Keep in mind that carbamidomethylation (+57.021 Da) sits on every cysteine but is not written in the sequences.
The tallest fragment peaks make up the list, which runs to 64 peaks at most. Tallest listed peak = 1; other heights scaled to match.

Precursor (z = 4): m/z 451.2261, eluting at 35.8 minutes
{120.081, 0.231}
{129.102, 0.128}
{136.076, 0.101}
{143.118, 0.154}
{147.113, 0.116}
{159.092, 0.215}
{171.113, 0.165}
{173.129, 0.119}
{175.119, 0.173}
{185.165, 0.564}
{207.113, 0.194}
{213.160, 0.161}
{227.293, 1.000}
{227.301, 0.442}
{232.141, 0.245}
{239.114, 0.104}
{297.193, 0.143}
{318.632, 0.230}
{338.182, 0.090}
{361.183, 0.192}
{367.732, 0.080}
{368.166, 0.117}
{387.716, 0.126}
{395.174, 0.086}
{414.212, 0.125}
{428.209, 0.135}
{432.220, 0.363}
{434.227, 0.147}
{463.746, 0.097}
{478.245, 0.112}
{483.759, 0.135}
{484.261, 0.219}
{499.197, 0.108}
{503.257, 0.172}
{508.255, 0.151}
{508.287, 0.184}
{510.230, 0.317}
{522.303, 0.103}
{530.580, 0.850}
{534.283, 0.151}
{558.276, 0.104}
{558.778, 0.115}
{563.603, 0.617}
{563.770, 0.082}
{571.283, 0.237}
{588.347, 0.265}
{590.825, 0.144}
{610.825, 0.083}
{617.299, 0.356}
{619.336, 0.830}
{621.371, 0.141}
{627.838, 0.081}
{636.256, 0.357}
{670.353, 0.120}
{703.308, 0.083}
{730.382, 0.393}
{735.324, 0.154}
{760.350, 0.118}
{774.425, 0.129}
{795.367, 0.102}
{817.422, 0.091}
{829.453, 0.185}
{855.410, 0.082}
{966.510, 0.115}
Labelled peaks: nothing assigned
Best candidate: not identified
Observed mass: 1800.875 Da

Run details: Origin (species): Homo sapiens. Carotid endarterectomy specimens from symptomatic and asymptomatic patients were dissected into the maximally diseased plaque zone and adjacent marginal zones. Extracellular vesicles were isolated from each region and profiled by label-free proteomics alongside a subset of intact tissues. The aim is to see how the plaque vesicle proteome differs by symptom status and tissue region. Tissue was pulverised and extracted in RIPA buffer. EVs were isolated by collagenase digestion, size exclusion chromatography and density gradient ultracentrifugation. Digestion used the PreOmics iST kit (Lys-C/trypsin). Label-free LC-MS/MS was run on an Orbitrap Exploris 480. The peptides result from digestion with trypsin. Spectra were recorded on Orbitrap Exploris 480 using HCD fragmentation.